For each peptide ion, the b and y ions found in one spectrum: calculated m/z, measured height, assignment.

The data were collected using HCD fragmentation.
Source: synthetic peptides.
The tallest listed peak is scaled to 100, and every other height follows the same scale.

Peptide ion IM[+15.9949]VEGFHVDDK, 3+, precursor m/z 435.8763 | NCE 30
262.140[100] "y2"
817.384[70] "y7"
946.427[57] "y8"
476.235[37] "y4"
147.113[34] "y1"
523.251[33] "y9(2+)"
377.167[31] "y3"
613.294[31] "y5"
261.127[26] "b2"
596.769[24] "y10(2+)"
473.717[21] "y8(2+)"
409.196[18] "y7(2+)"
307.151[13] "y5(2+)"
1045.495[8] "y9"
760.362[7] "y6"
360.195[5] "b3"
580.258[5] "b10(2+)"
415.697[4] "b7(2+)"
380.685[3] "y6(2+)"
546.259[1] "b5"

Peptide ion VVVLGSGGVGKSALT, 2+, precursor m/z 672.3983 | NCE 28
199.144[100] "b2"
298.213[97] "b3"
933.500[87] "y11"
1111.647[48] "b13"
1046.584[42] "y12"
789.446[24] "y9"
1145.652[24] "y13"
576.335[23] "y6"
233.150[23] "y2"
876.479[22] "y10"
411.297[17] "b4"
573.330[11] "y13(2+)"
732.425[11] "y8"
120.066[11] "y1"
523.796[9] "y12(2+)"
520.809[8] "b12(2+)"
768.461[8] "b9"
669.393[8] "b8"
556.327[8] "b13(2+)"
468.318[8] "b5"
1040.610[7] "b12"
675.404[6] "y7"
555.350[5] "b6"
519.314[5] "y5"
953.578[4] "b11"
612.869[4] "b14(2+)"
477.293[3] "b11(2+)"
1224.731[3] "b14"
825.483[3] "b10"

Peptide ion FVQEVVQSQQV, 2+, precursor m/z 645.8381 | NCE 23
603.314[100] "b5"
702.382[64] "b6"
246.145[49] "y2"
504.245[44] "b4"
688.362[43] "y6"
589.294[43] "y5"
830.441[29] "b7"
375.203[27] "b3"
461.235[22] "y4"
917.473[17] "b8"
247.144[16] "b2"
1045.531[16] "b9"
374.203[9] "y3"
787.431[8] "y7"
118.086[7] "y1"
916.473[7] "y8"
1044.532[5] "y9"
1173.590[5] "b10"

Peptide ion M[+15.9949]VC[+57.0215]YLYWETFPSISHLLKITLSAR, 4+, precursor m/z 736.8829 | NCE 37
768.467[100] "y14(2+)"
901.583[41] "y8"
175.119[31] "y1"
788.499[25] "y7"
547.320[23] "y5"
660.404[22] "y6"
1014.667[22] "y9"
683.289[19] "b5"
1238.758[15] "y11"
842.001[15] "y15(2+)"
1151.726[13] "y10"
407.142[12] "b3"
570.205[12] "b4"
619.883[11] "y11(2+)"
846.352[11] "b6"
719.941[11] "y13(2+)"
247.111[9] "b2"
576.367[9] "y10(2+)"
676.425[7] "y12(2+)"
333.188[6] "y3"

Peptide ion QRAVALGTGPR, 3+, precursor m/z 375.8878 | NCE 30
526.310[100] "b5"
487.262[91] "y5"
455.272[32] "b4"
175.119[23] "y1"
329.193[23] "y3"
430.241[21] "y4"
356.204[15] "b3"
600.346[11] "y6"
272.172[8] "y2"
263.658[5] "b5(2+)"

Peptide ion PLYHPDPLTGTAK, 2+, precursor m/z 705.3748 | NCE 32
899.483[100] "y9"
687.404[68] "y7"
211.144[33] "b2"
511.266[24] "b4"
374.207[23] "b3"
518.775[20] "y10(2+)"
147.113[17] "y1"
477.267[10] "y5"
1036.542[9] "y10"
723.346[8] "b6"
218.150[6] "y2"
1192.600[5] "b11"

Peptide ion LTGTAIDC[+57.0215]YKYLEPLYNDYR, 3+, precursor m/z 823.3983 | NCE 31
940.452[100] "y7"
730.315[29] "y5"
1069.495[26] "y8"
215.139[22] "b2"
338.182[22] "y2"
1127.528[22] "y18(2+)"
470.730[21] "y7(2+)"
1345.642[19] "y10"
1182.579[17] "y9"
843.400[15] "y6"
567.252[14] "y4"
956.433[13] "y14(2+)"
1048.493[10] "y16(2+)"
1012.975[10] "y15(2+)"
444.245[8] "b5"
898.919[7] "y13(2+)"
175.119[7] "y1"
1178.052[7] "y19(2+)"
453.209[5] "y3"
1286.609[4] "b11"
373.208[4] "b4"
1473.737[4] "y11"
1099.017[3] "y17(2+)"
737.372[3] "y11(2+)"
995.450[1] "b9"
1123.545[1] "b10"
557.329[1] "b6"
562.276[1] "b10(2+)"

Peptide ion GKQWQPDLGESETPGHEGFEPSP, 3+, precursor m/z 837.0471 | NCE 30
116.071[100] "y1"
300.155[37] "y3"
628.320[29] "b5"
203.103[23] "y2"
1053.464[18] "y10"
314.182[14] "b3"
1105.493[14] "b20(2+)"
500.262[13] "b4"
186.124[10] "b2"
953.484[7] "b8"
1139.548[7] "b10"
840.400[6] "b7"
1456.670[5] "b13"
1154.511[5] "y11"
1370.586[4] "y13"
1040.972[4] "b19(2+)"
1355.623[4] "b12"
1010.505[4] "b9"
938.927[3] "b17(2+)"
874.405[3] "b16(2+)"
1226.556[3] "y22(2+)"
1226.580[3] "b11"
967.437[3] "b18(2+)"
956.411[3] "y9"
1197.535[2] "b22(2+)"
576.266[2] "y5"
725.373[2] "b6"
899.389[2] "y8"
527.235[2] "y10(2+)"
1610.745[2] "b15"
1283.554[1] "y12"

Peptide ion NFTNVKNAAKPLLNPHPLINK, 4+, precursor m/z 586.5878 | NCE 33
587.325[100] "b16(3+)"
584.377[84] "y5"
628.380[53] "y11(2+)"
695.065[52] "b19(3+)"
694.744[46] "y19(3+)"
261.156[37] "y2"
262.119[33] "b2"
147.113[31] "y1"
818.488[29] "y7"
419.256[20] "y11(3+)"
374.240[18] "y3"
409.748[16] "y7(2+)"
661.062[14] "y18(3+)"
820.486[13] "y15(2+)"
763.428[13] "b14(2+)"
292.692[10] "y5(2+)"
884.533[10] "y16(2+)"
692.427[10] "y12(2+)"
244.166[9] "y4(2+)"
363.166[9] "b3"
960.490[9] "b9"
932.531[8] "y8"
576.278[8] "b5"
623.047[8] "y17(3+)"
721.436[8] "y6"
523.311[8] "y9(2+)"
590.025[7] "y16(3+)"
1045.615[7] "y9"
361.221[7] "y6(2+)"
1255.752[6] "y11"
487.324[5] "y4"
547.326[4] "y15(3+)"